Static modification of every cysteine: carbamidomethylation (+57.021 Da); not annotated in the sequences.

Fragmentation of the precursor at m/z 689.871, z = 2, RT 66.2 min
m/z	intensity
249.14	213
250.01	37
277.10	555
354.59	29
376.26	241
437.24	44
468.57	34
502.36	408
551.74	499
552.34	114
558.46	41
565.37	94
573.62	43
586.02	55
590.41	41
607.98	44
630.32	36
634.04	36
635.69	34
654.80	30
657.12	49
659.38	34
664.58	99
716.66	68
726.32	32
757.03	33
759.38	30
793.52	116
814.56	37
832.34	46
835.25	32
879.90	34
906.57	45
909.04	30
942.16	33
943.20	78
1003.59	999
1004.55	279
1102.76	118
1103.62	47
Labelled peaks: 437.24 is y3, 565.37 is y4, 664.58 is y5, 793.52 is y6, 906.57 is y7, 1003.59 is y8, 502.36 is y8^2+, 1102.76 is y9, 551.74 is y9^2+, 277.10 is b2, 376.26 is b3, 814.56 is b7, 249.14 is a2, 558.46 is a5, 1004.55 is y8 13C, 1103.62 is y9 13C
Best candidate: FEVPLEVQYVR (confidence 99%)
PTMs: none | Chemical formula: C65H99N15O18 | Theoretical neutral mass: 1377.7293 Da | Measured neutral mass: 1377.727 Da | Cleavage: one end was not made by the enzyme | Residues whose order the peaks leave open: F1-E2, Y9-R11

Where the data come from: Species: Sus scrofa domesticus. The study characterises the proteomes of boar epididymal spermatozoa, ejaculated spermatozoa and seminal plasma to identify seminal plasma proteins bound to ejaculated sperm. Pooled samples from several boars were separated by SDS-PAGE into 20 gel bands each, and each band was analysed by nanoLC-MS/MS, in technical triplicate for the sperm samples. Sample conditions: strain: Pietrain; material: epididymal spermatozoa; health: mature fertile; fraction: gel band 14; extract: SDS extraction, SDS-PAGE in-gel tryptic digest. The proteins had been digested by trypsin. MS/MS on LTQ Orbitrap Velos, fragmentation by CID. Fragment masses are of low resolution, good to about 0.5 m/z.